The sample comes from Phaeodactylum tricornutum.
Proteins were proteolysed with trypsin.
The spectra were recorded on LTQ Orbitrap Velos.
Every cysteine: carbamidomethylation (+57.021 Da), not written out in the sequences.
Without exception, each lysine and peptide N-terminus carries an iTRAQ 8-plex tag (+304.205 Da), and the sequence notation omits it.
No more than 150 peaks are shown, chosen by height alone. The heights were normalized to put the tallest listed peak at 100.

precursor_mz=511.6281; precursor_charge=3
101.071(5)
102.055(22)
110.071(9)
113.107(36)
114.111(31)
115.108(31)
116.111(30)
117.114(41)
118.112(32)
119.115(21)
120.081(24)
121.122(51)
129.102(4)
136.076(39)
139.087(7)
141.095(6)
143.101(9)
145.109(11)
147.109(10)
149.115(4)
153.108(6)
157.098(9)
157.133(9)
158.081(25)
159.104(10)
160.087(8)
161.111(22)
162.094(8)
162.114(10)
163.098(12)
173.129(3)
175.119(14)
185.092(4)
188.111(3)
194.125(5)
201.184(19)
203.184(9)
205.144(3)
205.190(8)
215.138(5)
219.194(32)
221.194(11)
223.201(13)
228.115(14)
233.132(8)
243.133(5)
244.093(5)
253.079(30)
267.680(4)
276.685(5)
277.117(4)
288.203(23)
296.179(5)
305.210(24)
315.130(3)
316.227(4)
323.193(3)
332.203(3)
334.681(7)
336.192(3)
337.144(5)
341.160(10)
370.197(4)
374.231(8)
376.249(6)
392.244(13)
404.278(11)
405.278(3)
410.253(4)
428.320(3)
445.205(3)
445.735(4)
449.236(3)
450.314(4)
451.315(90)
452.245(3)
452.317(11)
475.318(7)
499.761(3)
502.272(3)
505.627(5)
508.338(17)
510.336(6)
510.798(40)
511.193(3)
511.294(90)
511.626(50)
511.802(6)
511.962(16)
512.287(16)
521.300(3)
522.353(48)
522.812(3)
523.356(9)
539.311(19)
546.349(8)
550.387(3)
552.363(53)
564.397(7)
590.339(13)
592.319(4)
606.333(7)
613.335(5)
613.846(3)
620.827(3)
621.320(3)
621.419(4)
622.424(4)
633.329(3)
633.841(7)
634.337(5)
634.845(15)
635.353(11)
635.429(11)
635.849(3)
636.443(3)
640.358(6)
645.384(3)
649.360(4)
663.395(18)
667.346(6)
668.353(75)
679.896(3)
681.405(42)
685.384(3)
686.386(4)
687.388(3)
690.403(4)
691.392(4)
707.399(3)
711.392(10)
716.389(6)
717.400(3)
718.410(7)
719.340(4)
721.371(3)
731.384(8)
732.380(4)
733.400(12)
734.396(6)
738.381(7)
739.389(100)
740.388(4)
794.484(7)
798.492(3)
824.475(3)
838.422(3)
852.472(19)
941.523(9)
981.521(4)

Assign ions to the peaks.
[(451.315, "y1 +K"), (552.363, "y2 +T"), (276.685, "y2++"), (681.405, "y3 +E"), (794.484, "y4 +I"), (392.244, "b1 +S"), (539.311, "b2 +F"), (668.353, "b3 +Q[Deamidated]"), (739.389, "b4 +A"), (852.472, "b5 +I"), (981.521, "b6 +E"), (267.680, "y2-H2O++"), (663.395, "y3-H2O"), (332.203, "y3-H2O++"), (521.300, "b2-H2O"), (640.358, "a3"), (711.392, "a4"), (824.475, "a5"), (505.627, "parent-H2O+++"), (511.626, "parent+++"), (102.055, "imm. E"), (305.210, "intact tag"), (113.107, "reporter ion"), (114.111, "reporter ion"), (115.108, "reporter ion"), (116.111, "reporter ion"), (117.114, "reporter ion"), (118.112, "reporter ion"), (119.115, "reporter ion"), (121.122, "reporter ion"), (452.317, "y1 isotope"), (511.962, "parent+++ isotope"), (740.388, "b4 isotope")]

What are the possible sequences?
SFQ[Deamidated]AIETK
ID confidence: 99%

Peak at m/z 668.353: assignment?
mz=668.353; ion=b3; description=the first 3 residues (SFQ), charge 1+